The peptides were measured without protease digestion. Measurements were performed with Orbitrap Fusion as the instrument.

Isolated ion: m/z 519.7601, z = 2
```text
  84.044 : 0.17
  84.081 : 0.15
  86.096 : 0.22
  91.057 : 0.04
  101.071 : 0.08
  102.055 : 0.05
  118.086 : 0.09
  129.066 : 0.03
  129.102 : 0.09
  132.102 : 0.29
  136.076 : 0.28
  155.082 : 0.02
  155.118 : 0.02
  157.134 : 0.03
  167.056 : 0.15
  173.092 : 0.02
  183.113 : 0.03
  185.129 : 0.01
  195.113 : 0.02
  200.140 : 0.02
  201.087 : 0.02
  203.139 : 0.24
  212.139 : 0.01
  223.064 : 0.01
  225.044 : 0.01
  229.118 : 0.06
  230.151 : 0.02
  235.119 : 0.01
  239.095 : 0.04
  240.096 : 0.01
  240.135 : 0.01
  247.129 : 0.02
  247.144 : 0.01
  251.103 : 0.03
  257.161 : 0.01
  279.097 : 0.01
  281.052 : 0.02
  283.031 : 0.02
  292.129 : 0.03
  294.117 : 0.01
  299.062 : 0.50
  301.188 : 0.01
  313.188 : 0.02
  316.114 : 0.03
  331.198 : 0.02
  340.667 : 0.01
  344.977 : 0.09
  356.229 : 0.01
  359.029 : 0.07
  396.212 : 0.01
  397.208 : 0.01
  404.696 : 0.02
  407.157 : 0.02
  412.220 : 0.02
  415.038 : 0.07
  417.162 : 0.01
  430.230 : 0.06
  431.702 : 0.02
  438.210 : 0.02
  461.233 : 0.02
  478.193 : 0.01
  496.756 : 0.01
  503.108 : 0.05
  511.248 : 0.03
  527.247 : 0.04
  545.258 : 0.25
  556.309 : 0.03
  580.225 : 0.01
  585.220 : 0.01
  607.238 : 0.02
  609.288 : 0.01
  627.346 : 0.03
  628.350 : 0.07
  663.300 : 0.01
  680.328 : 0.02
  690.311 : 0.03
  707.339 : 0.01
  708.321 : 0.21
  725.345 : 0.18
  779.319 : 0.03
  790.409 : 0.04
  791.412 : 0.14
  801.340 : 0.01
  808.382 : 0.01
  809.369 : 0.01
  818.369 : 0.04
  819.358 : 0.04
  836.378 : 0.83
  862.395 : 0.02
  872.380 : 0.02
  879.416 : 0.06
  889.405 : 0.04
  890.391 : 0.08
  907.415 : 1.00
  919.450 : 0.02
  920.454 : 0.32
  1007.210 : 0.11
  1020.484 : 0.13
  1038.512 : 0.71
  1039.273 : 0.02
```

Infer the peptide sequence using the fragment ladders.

Precursor (2+) at m/z 519.7601: neutral mass 1037.506 Da.

The y series goes from the C-terminus, and its starting value is water plus a proton (19.018):
y1 132.102: +113.084 = L/I
y2 203.139: +71.037 = A
y3 331.198: +128.059 = Q
y5 609.288: +278.090 = a gap that may be D + Y, or F + M, or M + M(+15.99) (this step gives no order)
y7 809.369: +200.081 = a gap that may be A + E, or C + P (this step gives no order)
Difference between MH+ and the last y ion: 229.14 = a gap that may be K + T (this step gives no order)

From a start of one proton (1.007), the b ions read from the N-terminal end:
b2 230.151: +229.144 = a gap that may be K + T (this step gives no order)
b3 301.188: +71.037 = A
b4 430.230: +129.042 = E
b5 545.258: +115.028 = D
b6 708.321: +163.063 = Y
b7 836.378: +128.057 = Q
b8 907.415: +71.037 = A
Subtracting water and the last b ion from MH+: 113.09 = L/I

That gives [gap 229.144]AEDYQAL; these steps do not settle the rest. L stands for leucine or isoleucine, which have the same mass.

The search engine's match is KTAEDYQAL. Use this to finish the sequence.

KT accounts for the 229.144 gap (calc. 229.143).
Its calculated mass is 1037.503 Da, and the precursor gives 1037.506.

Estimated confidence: confident
Annotated peaks:
mz,ion
84.04,immonium E-H2O
84.08,immonium K-NH3
86.10,immonium L/I
101.07,immonium Q
102.06,immonium E
132.10,y1+
136.08,immonium Y
155.08,internal TA-H2O
173.09,internal TA
185.13,y2-H2O+
201.09,internal AE
203.14,y2+
212.14,b2-H2O+
230.15,b2+
251.10,internal DY-CO
279.10,internal DY
292.13,internal YQ
301.19,b3+
313.19,y3-H2O+
316.11,internal AED
331.20,y3+
407.16,internal DYQ
412.22,b4-H2O+
417.16,internal TAED
430.23,b4+
478.19,internal DYQA
511.25,prec-NH3++
527.25,b5-H2O+
545.26,b5+
609.29,y5+
680.33,a6+
690.31,b6-H2O+
708.32,b6+
808.38,a7+
809.37,y7+
818.37,b7-H2O+
819.36,b7-NH3+
836.38,b7+
879.42,a8+
889.41,b8-H2O+
890.39,b8-NH3+
907.42,b8+
1038.51,prec+
Probable co-eluting peptide: KQVAEAYEV (2+), giving y1+ 118.09, y2+ 247.13, b2+ 257.16, b3+ 356.23, b5+ 556.31, b6+ 627.35, b7+ 790.41, b8+ 919.45